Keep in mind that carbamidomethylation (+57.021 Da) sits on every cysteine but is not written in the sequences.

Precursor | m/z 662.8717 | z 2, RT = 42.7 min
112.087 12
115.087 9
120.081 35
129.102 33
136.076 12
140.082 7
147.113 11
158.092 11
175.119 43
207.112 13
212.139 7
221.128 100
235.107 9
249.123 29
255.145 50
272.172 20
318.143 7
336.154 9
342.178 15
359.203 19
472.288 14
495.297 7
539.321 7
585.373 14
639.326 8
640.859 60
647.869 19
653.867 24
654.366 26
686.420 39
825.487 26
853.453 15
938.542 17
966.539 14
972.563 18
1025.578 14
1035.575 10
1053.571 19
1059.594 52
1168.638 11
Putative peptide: TFSFRTLISPR, probability 0.99
PTMs: none
Molecular formula: C61H97N17O16
Backbone bonds with an ion: 8 of 10
Precursor neutral mass: 1323.729 Da
Stretches of unproven order: T1-F2, F4-R5
Fragment matches:
112.087,imm(R-NH3)
120.081,imm(F)
158.092,y(1)-NH3
175.119,y(1)
207.112,int FS-CO
221.128,a(2)
235.107,int FS
249.123,b(2)
255.145,y(2)-NH3
272.172,y(2)
318.143,b(3)-H2O
336.154,b(3)
342.178,y(3)-NH3
359.203,y(3)
472.288,y(4)
495.297,y(8)++
585.373,y(5)
639.326,b(5)
653.867,prec-H2O++
654.366,prec-H2O++ iso1
686.420,y(6)
825.487,y(7)-NH3
853.453,b(7)
938.542,a(8)
966.539,b(8)
972.563,y(8)-NH3
1025.578,a(9)
1053.571,b(9)
1059.594,y(9)-NH3

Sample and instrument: Conditions of this sample: run type: standard. Peptide fragmentation: HCD. The sample consists of synthetic peptides.